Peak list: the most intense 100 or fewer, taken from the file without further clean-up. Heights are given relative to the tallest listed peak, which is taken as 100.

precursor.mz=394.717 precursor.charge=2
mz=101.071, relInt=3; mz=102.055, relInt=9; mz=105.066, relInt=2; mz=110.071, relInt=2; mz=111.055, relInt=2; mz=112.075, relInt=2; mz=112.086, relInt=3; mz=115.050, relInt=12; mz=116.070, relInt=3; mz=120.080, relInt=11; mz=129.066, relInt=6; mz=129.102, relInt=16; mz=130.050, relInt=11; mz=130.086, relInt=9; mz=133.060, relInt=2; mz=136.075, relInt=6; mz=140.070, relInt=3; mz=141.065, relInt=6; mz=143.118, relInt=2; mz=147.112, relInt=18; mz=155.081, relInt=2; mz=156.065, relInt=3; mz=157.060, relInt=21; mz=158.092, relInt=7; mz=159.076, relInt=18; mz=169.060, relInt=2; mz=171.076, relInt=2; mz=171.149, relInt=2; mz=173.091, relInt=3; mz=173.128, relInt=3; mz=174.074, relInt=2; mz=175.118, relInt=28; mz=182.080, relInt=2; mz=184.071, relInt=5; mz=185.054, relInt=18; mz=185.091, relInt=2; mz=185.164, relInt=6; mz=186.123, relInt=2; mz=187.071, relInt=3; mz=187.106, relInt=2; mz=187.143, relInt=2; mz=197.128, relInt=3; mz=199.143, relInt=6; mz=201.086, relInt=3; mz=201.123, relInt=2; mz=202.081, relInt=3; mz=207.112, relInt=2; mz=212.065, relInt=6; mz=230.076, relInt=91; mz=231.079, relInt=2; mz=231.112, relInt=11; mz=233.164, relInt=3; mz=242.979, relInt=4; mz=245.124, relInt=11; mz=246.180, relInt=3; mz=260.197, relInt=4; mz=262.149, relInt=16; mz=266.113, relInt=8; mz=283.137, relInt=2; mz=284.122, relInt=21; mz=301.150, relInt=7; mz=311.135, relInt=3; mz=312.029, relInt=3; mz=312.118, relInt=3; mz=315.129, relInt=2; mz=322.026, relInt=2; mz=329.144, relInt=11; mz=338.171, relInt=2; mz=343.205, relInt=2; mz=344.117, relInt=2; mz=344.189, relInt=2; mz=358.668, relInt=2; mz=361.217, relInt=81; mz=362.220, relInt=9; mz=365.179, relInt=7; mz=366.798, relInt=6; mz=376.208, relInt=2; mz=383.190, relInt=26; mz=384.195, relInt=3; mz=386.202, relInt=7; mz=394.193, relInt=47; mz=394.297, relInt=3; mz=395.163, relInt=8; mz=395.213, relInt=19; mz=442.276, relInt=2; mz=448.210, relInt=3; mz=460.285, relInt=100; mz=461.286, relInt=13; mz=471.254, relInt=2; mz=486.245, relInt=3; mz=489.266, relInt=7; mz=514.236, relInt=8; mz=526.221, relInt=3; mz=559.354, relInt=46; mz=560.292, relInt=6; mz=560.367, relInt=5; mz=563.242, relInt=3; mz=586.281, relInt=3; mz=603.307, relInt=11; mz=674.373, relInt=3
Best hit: NN(+0.98)VVVSR (moderate); N(+0.98)NVVVSR (very weak)
Localization is not certain.
Protein match: 30S ribosomal protein S1 (VC_1915, Q9KQT3)
Position in protein: 164-170
Species: Vibrio cholerae
Peaks accounted for (top candidate): 175.118 is y1; 262.149 is y2; 361.217 is y3; 460.285 is y4; 559.354 is y5; 674.373 is y6; 230.076 is b2; 329.144 is b3; 158.092 is y1-NH3; 245.124 is y2-NH3; 343.205 is y3-H2O; 344.189 is y3-NH3; 442.276 is y4-H2O; 212.065 is b2-H2O; 311.135 is b3-H2O; 312.118 is b3-NH3; 202.081 is a2; 301.150 is a3; 386.202 is parent-NH3^2+; 171.149 is int(VV-CO); 187.106 is int(VS); 199.143 is int(VV); 112.086 is immonium R-NH3; 231.079 is b2 M+1; 362.220 is y3 M+1; 461.286 is y4 M+1

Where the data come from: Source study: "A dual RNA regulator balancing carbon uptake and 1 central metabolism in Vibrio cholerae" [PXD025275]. Biological source: Vibrio cholerae O1 biovar El Tor str. N16961. Protease for the digest: trypsin. The instrument in this experiment was Q Exactive Plus; ions were fragmented by HCD.